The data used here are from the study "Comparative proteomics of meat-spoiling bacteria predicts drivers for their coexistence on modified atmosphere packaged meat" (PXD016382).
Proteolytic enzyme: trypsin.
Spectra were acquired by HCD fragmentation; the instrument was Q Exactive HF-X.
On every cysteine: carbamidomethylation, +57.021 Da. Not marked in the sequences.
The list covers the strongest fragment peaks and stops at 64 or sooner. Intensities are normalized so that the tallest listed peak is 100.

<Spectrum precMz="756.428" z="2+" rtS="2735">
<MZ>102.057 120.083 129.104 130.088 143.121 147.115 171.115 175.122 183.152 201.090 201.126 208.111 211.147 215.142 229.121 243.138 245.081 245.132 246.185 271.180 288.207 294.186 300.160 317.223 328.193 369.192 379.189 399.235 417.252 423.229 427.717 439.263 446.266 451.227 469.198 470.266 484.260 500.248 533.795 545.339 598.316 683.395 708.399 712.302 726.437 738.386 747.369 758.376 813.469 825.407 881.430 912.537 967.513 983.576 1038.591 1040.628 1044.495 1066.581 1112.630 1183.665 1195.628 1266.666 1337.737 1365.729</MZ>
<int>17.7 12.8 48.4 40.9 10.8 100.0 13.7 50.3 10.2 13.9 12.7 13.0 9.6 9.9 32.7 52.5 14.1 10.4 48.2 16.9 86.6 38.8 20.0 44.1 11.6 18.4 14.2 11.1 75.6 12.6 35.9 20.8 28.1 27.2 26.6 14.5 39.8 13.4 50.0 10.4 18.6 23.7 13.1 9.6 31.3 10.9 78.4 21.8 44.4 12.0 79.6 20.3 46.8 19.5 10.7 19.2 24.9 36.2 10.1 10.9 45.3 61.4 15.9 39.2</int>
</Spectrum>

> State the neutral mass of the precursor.
Computed: 1510.841 Da. Method: (m/z − 1.00728) × 2.

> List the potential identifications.
* [Gln->pyro-Glu]-QTRPYQPLVEAVK (prob. 99%)

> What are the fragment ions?
m/z 147.115: y1
m/z 246.185: y2
m/z 317.223: y3
m/z 446.266: y4
m/z 545.339: y5
m/z 369.192: b3
m/z 379.189: b6++
m/z 427.717: b7++
m/z 967.513: b8
m/z 484.260: b8++
m/z 1066.581: b9
m/z 533.795: b9++
m/z 1195.628: b10
m/z 598.316: b10++
m/z 1266.666: b11
m/z 1365.729: b12
m/z 129.104: y1-H2O
m/z 130.088: y1-NH3
m/z 1038.591: a9
m/z 1337.737: a12
m/z 300.160: VEA internal
m/z 439.263: PLVE internal
m/z 102.057: Imm-E

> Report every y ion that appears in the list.
y1, y2, y3, y4 and y5.

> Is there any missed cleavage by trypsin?
Missed cleavages: none.